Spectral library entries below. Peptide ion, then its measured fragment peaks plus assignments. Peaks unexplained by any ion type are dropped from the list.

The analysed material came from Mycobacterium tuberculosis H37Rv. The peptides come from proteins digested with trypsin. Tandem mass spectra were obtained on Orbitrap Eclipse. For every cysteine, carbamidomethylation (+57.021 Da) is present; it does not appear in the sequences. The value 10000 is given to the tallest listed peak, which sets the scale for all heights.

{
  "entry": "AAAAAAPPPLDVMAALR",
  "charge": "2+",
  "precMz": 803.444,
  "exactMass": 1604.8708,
  "mass_to_charge": [115.087,141.102,143.081,169.097,175.119,214.118,240.134,257.161,285.156,311.172,328.198,356.193,427.232,493.282,541.807,590.332,660.388,775.413,985.550,1082.603,1162.626,1179.657,1250.694,1321.721],
  "rel": [357,443,606,1058,854,1753,1411,892,2406,2107,1055,2467,593,364,3213,1643,1562,523,1519,1888,641,10000,1335,521],
  "ann": ["a2","internal AP-CO","b2","internal AP","y1","b3","internal AAP","a4","b4","internal AAAP","a5","b5","b6","y9^2","y10^2","y11^2","y6","y7","y9","y10","y11-NH3","y11","y12","y13"]
}
Estimated confidence: near certain, 99%

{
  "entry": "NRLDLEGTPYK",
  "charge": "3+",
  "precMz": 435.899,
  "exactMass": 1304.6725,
  "mass_to_charge": [129.102,130.086,136.076,147.113,254.125,310.177,407.230,499.264,547.290,565.300,612.346,676.332],
  "rel": [1279,1108,1493,1541,843,1306,4004,10000,1282,1578,2620,1218],
  "ann": ["y1-H2O","y1-NH3","imm Y","y1","b2-NH3","y2","y3","b4","y5-H2O","y5","b5","y6-H2O"]
}
Estimated confidence: near certain, 99%

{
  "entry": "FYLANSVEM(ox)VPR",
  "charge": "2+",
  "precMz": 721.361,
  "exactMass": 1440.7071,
  "mass_to_charge": [120.081,136.075,175.119,272.170,283.145,311.140,833.422,883.462,947.462,954.500,1018.498,1067.589],
  "rel": [4739,5913,5753,2719,10000,6467,2851,3598,2509,4908,3100,3376],
  "ann": ["imm F","imm Y","y1","y2","a2","b2","y7","y8-CH4SO","y8","y9-CH4SO","y9","y10-CH4SO"]
}
Estimated confidence: near certain, 99%

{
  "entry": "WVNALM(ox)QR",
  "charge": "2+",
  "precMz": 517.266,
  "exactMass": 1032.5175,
  "mass_to_charge": [159.091,175.119,258.160,508.254,634.341,684.380,748.379,783.449,847.447],
  "rel": [3363,5108,6065,1838,8078,10000,9193,2604,2606],
  "ann": ["imm W","y1","a2","precursor-H2O^2","y5","y6-CH4SO","y6","y7-CH4SO","y7"]
}
Estimated confidence: near certain, 99%